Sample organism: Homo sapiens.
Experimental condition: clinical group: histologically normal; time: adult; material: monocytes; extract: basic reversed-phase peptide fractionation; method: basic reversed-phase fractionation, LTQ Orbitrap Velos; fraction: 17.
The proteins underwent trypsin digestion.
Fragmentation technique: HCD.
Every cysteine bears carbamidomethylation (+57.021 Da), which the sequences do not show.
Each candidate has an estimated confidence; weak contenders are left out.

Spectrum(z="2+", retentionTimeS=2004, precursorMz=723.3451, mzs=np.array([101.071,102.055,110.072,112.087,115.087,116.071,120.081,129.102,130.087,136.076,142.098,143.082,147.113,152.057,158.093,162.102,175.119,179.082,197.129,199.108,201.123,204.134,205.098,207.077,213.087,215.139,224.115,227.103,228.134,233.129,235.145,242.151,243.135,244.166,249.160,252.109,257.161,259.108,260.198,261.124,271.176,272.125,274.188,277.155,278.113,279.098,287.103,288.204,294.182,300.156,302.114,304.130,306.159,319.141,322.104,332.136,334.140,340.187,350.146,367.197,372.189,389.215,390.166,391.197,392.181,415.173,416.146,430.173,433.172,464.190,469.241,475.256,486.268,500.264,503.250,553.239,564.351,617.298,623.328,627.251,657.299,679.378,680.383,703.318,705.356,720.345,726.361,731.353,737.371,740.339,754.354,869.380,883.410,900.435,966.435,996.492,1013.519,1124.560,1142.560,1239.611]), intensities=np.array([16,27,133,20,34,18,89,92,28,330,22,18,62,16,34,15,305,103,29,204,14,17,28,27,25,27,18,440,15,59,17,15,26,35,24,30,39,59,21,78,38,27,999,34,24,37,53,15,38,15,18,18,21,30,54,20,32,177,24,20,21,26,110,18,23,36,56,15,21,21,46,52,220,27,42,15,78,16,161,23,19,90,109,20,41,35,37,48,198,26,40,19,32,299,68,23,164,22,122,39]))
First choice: [+43.0058]-YPELYNHPDVR
Probability: 99%
Mods: carbamylation on the N-terminus
Chemical formula: C65H92N18O20
Theoretical neutral mass: 1444.6735 Da
Mass error: +1.5 ppm
Protein match: Serine/threonine-protein kinase Sgk3 (SGK3, Q96BR1)
Position in protein: 104-114
Protein's organism: Homo sapiens
Precursor neutral mass: 1444.676 Da
Order not fixed by the main ion series: none
Explained peaks:
m/z 274.19: y2
m/z 227.10: internal-PE
m/z 136.08: imm. Y
m/z 175.12: y1
m/z 900.44: y7
m/z 486.27: y4
m/z 199.11: internal-PE-28
m/z 737.37: y6
m/z 340.19: internal-PEL
m/z 1013.52: y8
m/z 623.33: y5
m/z 110.07: imm. H
m/z 1142.56: y9
m/z 179.08: a1
m/z 469.24: y4-17
m/z 503.25: internal-PELY
m/z 754.35: internal-PELYNH
m/z 257.16: y2-17
m/z 1239.61: y10
m/z 415.17: internal-YNH
m/z 720.35: y6-17
m/z 158.09: y1-17
m/z 277.16: internal-LY
m/z 883.41: y7-17
m/z 252.11: internal-NH
m/z 102.06: imm. E
m/z 207.08: b1
m/z 215.14: internal-EL-28
m/z 243.14: internal-EL
m/z 389.22: y3
m/z 213.09: internal-PD
m/z 350.15: internal-HPD
m/z 278.11: internal-YN
m/z 249.16: internal-LY-28
m/z 996.49: y8-17
m/z 1124.56: y9-18
m/z 433.17: b3
m/z 464.19: internal-NHPD
m/z 372.19: y3-17
m/z 112.09: imm. R-17
m/z 224.12: internal-NH-28
m/z 391.20: internal-LYN
m/z 304.13: b2
m/z 617.30: internal-PELYN